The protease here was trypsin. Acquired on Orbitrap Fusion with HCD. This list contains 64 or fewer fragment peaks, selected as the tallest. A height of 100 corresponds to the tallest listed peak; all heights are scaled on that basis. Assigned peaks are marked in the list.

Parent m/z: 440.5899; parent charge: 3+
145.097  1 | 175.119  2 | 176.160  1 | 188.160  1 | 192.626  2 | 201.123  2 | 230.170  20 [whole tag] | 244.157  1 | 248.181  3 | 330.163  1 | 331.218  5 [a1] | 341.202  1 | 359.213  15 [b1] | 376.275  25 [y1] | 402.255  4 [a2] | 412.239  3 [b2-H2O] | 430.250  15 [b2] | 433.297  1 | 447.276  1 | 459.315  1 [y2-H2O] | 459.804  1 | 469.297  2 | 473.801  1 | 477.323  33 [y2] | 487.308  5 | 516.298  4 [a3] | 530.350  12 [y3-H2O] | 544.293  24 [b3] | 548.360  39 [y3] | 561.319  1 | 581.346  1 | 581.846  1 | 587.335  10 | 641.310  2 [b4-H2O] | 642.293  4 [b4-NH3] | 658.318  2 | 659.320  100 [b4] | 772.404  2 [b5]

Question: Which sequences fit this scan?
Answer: (tmt)-EANDIATK(tmt) - secure